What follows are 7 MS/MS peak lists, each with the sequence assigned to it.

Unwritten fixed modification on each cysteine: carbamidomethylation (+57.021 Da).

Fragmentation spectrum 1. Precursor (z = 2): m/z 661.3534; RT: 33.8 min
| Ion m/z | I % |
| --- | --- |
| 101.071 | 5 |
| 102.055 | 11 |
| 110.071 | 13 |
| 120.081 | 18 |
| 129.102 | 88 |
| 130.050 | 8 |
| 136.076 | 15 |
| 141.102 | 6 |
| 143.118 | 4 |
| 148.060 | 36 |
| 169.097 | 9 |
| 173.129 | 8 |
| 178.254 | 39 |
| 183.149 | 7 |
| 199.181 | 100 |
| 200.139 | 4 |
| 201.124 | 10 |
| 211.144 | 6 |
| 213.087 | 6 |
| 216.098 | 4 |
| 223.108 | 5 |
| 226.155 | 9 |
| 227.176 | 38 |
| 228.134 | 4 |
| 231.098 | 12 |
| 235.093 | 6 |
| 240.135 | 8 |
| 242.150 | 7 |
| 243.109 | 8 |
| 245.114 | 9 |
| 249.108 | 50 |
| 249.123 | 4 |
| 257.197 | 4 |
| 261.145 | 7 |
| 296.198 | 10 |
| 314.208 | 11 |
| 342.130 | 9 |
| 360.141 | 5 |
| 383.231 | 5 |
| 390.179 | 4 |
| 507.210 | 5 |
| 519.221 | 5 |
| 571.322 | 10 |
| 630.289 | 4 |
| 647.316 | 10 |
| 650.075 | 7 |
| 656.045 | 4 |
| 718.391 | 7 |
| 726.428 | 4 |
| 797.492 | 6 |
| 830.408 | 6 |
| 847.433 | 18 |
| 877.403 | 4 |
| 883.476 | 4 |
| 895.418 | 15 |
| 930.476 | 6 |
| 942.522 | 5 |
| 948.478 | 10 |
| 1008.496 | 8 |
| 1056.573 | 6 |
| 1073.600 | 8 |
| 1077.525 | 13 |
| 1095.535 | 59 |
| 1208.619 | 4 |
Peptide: IISLKNQFETE - firm, 99%
Calculated mass: 1320.6925 Da | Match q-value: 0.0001
Peak annotations: 199.181 -> a2, 1095.535 -> y9, 249.108 -> y2, 227.176 -> b2, 148.060 -> y1, 120.081 -> imm(F), 895.418 -> y7, 1077.525 -> y9-H2O, 231.098 -> y2-H2O, 314.208 -> b3, 102.055 -> imm(E), 296.198 -> b3-H2O, 201.124 -> int IS, 1073.600 -> b9, 130.050 -> y1-H2O, 243.109 -> int NQ, 173.129 -> int IS-CO, 1008.496 -> y8, 797.492 -> b7, 1056.573 -> b9-NH3, 507.210 -> y4-H2O, 101.071 -> imm(Q), 360.141 -> y3-H2O, 519.221 -> int NQFE, 1208.619 -> y10, 877.403 -> y7-H2O, 390.179 -> int NQF

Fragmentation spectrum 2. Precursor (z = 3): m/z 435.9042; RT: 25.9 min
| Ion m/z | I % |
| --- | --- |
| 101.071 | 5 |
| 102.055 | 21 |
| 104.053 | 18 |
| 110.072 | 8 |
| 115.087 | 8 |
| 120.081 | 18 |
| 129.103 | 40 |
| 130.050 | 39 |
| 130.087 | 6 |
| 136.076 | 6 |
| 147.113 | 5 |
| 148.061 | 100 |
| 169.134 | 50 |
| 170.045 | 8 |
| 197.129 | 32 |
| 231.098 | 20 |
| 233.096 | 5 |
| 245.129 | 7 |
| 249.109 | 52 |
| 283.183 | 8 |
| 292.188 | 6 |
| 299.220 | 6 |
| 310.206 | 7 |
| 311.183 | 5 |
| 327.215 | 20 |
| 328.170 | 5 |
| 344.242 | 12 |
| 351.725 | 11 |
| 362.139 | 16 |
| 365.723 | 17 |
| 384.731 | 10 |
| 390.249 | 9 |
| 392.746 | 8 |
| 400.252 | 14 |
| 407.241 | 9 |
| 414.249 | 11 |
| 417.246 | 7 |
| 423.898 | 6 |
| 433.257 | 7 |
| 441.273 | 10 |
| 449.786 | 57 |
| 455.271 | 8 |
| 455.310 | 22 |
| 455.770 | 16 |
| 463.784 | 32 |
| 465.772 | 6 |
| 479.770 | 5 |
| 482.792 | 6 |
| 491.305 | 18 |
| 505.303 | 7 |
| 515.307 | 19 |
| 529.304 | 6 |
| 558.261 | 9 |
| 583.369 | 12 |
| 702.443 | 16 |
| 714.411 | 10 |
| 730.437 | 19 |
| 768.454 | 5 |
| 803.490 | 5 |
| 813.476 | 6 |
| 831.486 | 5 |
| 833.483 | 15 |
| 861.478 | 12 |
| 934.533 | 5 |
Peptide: RVAKQFPVMTE - firm, 99%
Calculated mass: 1304.6911 Da | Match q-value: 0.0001
Peak annotations: 148.061 -> y1, 249.109 -> y2, 169.134 -> int PV-CO, 130.050 -> y1-H2O, 197.129 -> int PV, 463.784 -> b8++, 455.310 -> b4, 102.055 -> imm(E), 327.215 -> b3, 231.098 -> y2-H2O, 730.437 -> b6, 120.081 -> b2-NH3++, 104.053 -> imm(M), 365.723 -> b6++, 702.443 -> a6, 362.139 -> y3-H2O, 583.369 -> b5, 414.249 -> b7++, 558.261 -> y5-H2O, 283.183 -> b5-H2O++, 455.271 -> b8-NH3++, 245.129 -> int FP, 299.220 -> a3, 529.304 -> b9++, 292.188 -> b5++, 328.170 -> int PVM, 101.071 -> imm(Q), 233.096 -> int MT

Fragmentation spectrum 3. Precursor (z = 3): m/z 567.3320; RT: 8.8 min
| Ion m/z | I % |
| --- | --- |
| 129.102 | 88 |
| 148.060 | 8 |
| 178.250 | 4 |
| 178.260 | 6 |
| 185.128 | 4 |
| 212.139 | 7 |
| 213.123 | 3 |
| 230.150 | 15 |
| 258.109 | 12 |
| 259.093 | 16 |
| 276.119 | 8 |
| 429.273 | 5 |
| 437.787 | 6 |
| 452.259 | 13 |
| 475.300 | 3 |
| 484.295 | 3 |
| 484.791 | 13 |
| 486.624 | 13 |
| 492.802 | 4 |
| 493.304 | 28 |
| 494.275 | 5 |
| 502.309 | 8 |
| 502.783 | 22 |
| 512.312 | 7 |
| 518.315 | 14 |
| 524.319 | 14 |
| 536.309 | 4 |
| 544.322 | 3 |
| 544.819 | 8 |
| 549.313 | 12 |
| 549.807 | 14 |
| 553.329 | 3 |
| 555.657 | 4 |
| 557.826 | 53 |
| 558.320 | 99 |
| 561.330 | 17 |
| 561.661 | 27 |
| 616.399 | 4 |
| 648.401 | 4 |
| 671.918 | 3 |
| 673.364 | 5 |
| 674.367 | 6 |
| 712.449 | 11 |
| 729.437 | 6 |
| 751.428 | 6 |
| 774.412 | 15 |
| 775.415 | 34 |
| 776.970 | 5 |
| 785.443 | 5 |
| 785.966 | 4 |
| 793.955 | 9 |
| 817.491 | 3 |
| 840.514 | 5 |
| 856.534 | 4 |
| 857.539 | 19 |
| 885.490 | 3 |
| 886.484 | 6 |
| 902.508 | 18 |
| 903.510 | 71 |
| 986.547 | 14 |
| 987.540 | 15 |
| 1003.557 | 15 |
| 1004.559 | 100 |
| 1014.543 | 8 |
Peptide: IEDRQKLKRKKEE - good, 90%
Calculated mass: 1698.9741 Da | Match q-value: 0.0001
Peak annotations: 561.661 -> parent-NH3+++, 561.330 -> parent-H2O+++, 259.093 -> y2-H2O, 486.624 -> y11+++, 712.449 -> b11++, 793.955 -> y12++, 148.060 -> y1, 729.437 -> y11++, 776.970 -> b12++, 785.443 -> y12-NH3++, 648.401 -> b10++, 671.918 -> y10++, 817.491 -> y6

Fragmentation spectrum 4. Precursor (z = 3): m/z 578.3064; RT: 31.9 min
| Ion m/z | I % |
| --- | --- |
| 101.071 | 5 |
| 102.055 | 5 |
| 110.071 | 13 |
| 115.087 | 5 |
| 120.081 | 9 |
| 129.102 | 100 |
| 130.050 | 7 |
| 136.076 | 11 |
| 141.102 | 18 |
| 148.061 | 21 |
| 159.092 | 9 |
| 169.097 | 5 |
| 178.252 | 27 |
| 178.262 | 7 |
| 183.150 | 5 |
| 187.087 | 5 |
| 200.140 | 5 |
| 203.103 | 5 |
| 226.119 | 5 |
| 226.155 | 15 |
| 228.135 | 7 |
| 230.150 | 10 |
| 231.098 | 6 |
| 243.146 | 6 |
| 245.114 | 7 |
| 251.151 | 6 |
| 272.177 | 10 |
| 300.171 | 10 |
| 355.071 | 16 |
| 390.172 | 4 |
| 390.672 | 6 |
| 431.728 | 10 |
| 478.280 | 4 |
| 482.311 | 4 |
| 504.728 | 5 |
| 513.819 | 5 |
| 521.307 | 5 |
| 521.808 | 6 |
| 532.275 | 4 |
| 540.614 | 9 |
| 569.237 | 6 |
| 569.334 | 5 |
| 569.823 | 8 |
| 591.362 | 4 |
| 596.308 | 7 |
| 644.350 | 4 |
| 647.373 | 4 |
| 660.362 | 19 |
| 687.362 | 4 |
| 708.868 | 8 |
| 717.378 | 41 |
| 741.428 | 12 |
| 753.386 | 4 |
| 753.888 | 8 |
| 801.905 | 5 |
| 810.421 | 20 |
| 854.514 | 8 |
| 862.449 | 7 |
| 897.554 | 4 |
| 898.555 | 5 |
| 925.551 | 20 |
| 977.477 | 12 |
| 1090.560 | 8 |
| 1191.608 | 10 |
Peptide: LWNKTIDAMKRVEE - firm, 99%
Calculated mass: 1731.8978 Da | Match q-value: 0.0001
Peak annotations: 717.378 -> y12++, 148.061 -> y1, 810.421 -> y13++, 977.477 -> y8, 272.177 -> a2, 431.728 -> y7++, 300.171 -> b2, 1191.608 -> y10, 159.092 -> imm(W), 540.614 -> y13+++, 1090.560 -> y9, 708.868 -> y12-NH3++, 862.449 -> y7, 596.308 -> y10++, 130.050 -> y1-H2O, 102.055 -> imm(E), 801.905 -> y13-NH3++, 532.275 -> y4

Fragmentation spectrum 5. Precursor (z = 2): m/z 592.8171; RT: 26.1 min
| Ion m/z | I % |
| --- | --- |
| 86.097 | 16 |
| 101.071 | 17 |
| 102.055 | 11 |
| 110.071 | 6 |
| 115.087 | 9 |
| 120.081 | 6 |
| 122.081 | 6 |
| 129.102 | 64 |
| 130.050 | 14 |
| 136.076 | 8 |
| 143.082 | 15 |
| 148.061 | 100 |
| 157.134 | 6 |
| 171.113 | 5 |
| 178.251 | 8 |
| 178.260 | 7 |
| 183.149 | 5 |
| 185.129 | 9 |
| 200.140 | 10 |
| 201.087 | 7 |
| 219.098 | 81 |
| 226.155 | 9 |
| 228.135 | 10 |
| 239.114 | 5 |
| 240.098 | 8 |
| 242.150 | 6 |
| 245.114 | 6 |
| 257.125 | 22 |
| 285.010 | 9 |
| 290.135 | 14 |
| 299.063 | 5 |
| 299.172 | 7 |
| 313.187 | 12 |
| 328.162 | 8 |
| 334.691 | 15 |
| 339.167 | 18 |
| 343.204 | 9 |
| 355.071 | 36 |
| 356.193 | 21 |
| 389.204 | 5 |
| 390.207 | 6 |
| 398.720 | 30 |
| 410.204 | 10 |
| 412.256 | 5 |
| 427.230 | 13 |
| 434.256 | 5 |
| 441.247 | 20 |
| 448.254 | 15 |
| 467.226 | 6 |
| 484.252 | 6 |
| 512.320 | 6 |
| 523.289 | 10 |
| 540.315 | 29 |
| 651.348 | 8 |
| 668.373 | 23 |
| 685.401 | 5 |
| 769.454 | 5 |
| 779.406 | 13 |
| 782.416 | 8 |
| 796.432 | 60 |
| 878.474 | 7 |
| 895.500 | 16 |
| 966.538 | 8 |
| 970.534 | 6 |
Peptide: LAQQVQQVAAE - firm, 99%
Calculated mass: 1183.6197 Da | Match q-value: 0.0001
Peak annotations: 148.061 -> y1, 219.098 -> y2, 796.432 -> b7, 540.315 -> b5, 668.373 -> b6, 257.125 -> int QQ, 356.193 -> int QQV, 441.247 -> b4, 101.071 -> imm(Q), 86.097 -> imm(L/I), 895.500 -> b8, 143.082 -> int AA, 130.050 -> y1-H2O, 290.135 -> y3, 427.230 -> int AQQV, 779.406 -> b7-NH3, 313.187 -> b3, 102.055 -> imm(E), 228.135 -> int QV, 200.140 -> int QV-CO, 523.289 -> b5-NH3, 185.129 -> b2, 115.087 -> int AA-CO, 966.538 -> b9, 328.162 -> int AQQ, 651.348 -> b6-NH3, 878.474 -> b8-NH3, 299.172 -> int QVA, 201.087 -> y2-H2O, 512.320 -> a5, 484.252 -> int QQVQ, 242.150 -> int VAA, 157.134 -> a2, 171.113 -> int VA, 389.204 -> y4

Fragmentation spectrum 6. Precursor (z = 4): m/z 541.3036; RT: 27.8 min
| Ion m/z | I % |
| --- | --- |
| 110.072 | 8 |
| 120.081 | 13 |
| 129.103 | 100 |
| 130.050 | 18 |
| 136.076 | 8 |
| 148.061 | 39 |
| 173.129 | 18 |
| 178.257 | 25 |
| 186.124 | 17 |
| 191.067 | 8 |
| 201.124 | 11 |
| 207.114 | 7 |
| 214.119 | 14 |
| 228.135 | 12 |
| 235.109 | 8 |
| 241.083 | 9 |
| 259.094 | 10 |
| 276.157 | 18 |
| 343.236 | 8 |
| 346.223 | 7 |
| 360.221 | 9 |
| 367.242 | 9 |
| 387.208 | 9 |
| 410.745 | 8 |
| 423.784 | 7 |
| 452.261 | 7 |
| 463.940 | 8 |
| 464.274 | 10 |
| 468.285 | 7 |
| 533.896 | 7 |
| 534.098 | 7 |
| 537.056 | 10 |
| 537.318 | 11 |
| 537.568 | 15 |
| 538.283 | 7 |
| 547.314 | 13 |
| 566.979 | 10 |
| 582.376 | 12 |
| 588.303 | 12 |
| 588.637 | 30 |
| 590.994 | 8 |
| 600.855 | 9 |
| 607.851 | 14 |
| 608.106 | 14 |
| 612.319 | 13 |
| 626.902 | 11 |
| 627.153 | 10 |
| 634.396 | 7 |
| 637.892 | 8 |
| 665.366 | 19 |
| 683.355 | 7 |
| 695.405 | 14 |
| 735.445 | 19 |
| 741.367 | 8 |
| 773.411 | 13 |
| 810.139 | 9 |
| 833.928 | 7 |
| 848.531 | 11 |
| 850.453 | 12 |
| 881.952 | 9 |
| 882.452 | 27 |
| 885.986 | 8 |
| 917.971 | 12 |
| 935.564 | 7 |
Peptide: AARLGIHTIKVNDPETAVKE - good, 90%
Calculated mass: 2161.1855 Da | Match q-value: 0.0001
Peak annotations: 148.061 -> y1, 276.157 -> y2, 130.050 -> y1-H2O, 695.405 -> b13++, 547.314 -> y5, 773.411 -> y7, 582.376 -> b6, 464.274 -> b13+++ iso1, 537.056 -> parent-NH3++++, 387.208 -> y7++, 360.221 -> b7++, 637.892 -> b12++, 410.745 -> b8++, 343.236 -> int TIK, 463.940 -> b13+++, 110.072 -> imm(H), 885.986 -> b17-NH3++, 452.261 -> b5-NH3

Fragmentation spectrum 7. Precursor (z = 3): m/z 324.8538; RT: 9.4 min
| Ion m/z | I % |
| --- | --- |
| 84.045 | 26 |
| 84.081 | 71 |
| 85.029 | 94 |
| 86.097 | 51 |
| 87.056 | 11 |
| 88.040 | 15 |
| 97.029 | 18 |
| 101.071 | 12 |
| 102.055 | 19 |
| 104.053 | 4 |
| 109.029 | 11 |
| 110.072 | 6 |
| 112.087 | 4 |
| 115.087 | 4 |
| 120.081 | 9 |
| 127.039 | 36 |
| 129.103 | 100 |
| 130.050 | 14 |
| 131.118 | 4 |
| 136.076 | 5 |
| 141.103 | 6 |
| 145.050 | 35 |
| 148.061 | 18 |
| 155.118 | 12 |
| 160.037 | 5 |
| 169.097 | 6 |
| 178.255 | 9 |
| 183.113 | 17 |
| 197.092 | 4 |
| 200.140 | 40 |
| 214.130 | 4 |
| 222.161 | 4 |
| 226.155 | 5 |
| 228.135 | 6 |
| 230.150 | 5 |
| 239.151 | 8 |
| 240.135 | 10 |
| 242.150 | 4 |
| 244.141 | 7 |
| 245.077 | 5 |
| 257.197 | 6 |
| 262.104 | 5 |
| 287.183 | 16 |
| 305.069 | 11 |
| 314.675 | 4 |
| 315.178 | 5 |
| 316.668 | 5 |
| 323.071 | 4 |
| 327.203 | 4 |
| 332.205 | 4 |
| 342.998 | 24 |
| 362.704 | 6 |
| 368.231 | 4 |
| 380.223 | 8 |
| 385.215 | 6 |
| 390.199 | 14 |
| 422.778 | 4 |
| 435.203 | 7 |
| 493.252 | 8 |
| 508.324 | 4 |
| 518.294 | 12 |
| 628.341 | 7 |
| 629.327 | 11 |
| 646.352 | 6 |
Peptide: VNLQKKNE - firm, 99%
Calculated mass: 971.5400 Da | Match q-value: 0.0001
Peak annotations: 84.081 -> imm(K-NH3), 86.097 -> imm(L/I), 84.045 -> imm(E-H2O), 102.055 -> imm(E), 148.061 -> y1, 390.199 -> y3, 130.050 -> y1-H2O, 101.071 -> imm(Q), 518.294 -> y4, 87.056 -> imm(N), 629.327 -> y5-NH3, 380.223 -> y6++, 628.341 -> y5-H2O, 646.352 -> y5, 262.104 -> y2, 245.077 -> y2-NH3, 327.203 -> b3, 197.092 -> b2-NH3, 314.675 -> y5-H2O++

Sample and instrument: The sample was taken from Homo sapiens. The study examines how ACAD10 and ACAD11 metabolize 4-hydroxy fatty acids and how ACAD10 is internally cleaved during maturation. This dataset contains proteomic analysis of HA-tagged ACAD10 pulled down from HepG2 cells, used to map the internal cleavage site of ACAD10 by searching with trypsin or GluC (semi-specific) digestion settings. Sample conditions: material: cell lysate affinity pull-down; extract: anti-HA pull-down. Protein digestion was performed with Glu-C. Data were collected with HCD fragmentation on Orbitrap Fusion Lumos.